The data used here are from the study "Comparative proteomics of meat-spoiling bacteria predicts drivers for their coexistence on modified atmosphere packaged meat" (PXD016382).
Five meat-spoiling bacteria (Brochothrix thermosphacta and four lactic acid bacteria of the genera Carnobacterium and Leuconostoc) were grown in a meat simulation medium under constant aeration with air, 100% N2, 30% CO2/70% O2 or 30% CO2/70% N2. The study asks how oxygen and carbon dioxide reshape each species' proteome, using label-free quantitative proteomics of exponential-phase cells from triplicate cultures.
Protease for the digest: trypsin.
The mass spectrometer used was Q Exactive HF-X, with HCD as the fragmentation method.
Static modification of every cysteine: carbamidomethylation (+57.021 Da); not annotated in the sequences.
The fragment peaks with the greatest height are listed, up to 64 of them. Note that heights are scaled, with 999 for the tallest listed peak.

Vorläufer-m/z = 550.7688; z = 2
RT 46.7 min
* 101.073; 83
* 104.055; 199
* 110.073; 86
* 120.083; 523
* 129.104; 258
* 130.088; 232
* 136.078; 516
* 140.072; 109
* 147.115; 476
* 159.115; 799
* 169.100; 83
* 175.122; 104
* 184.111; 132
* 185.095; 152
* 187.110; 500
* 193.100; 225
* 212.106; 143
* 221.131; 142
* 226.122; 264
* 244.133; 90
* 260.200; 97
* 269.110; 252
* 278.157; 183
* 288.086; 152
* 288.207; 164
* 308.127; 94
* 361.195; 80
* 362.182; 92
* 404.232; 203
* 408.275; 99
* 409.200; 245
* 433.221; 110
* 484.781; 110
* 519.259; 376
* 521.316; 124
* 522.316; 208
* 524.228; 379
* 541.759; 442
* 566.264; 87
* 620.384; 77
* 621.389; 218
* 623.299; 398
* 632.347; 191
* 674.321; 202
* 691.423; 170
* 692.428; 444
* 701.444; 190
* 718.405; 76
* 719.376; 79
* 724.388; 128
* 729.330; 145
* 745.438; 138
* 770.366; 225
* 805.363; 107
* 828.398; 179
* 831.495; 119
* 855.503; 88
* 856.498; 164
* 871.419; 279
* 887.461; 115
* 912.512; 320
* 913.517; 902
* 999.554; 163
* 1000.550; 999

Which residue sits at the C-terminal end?
K, that is, lysine.

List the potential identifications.
QTTFVDMMK 99%

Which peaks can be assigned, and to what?
mz,ion
101.073,a1
104.055,imm. M
120.083,imm. F
129.104,y1-H2O
130.088,y1-NH3
147.115,y1
212.106,b2-H2O
278.157,y2
409.200,y3
524.228,y4
541.759,precursor-H2O^2
623.299,y5
674.321,b6-H2O
770.366,y6
805.363,b7-H2O
871.419,y7
Probably mixed in: VSGYAVNFIK, charge 2, m/z 549.31; its peaks: b2 187.110, b3 244.133, y2 260.200, y4 521.316, y5 620.384, y6 691.423